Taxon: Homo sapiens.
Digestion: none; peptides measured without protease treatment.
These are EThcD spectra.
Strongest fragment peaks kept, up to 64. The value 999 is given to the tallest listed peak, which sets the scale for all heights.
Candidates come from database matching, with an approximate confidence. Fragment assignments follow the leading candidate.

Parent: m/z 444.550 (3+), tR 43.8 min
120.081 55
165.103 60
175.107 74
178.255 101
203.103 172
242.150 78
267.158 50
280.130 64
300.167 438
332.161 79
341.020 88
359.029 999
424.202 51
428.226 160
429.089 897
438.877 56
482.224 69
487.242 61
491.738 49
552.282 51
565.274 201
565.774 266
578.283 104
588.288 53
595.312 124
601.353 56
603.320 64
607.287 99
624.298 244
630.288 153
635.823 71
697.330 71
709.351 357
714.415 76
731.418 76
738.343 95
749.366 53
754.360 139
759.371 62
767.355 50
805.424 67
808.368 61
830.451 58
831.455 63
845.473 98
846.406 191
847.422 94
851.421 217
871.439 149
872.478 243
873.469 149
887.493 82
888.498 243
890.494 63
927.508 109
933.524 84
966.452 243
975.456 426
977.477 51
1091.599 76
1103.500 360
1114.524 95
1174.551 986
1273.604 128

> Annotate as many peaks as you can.
697.330 y_6, 754.360 y_7 +G, 491.738 y_9²⁺ +DL, 565.274 y_10²⁺ +F, 487.242 z_4, 624.298 z_5 +H, 738.343 z_7 +GG, 851.421 z_8 +L, 966.452 z_9 +D, 203.103 b_2 +TT, 578.283 b_5 +FDL, 482.224 c_4, 595.312 c_5 +L, 709.351 c_7 +GG, 846.406 c_8 +H, 975.456 c_9 +E, 1103.500 c_10 +Q, 1174.551 c_11 +A, 607.287 y_11-NH3²⁺, 1114.524 z_10+H, 332.161 b_3-H2O, 175.107 a_2, 438.877 prec-NH3³⁺, 120.081 imm F, 565.774 y_10²⁺ isotope

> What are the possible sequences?
TTFDLGGHEQAR
Probability correct: 0.99

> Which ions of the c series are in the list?
c4, c5, c7, c8, c9, c10 and c11.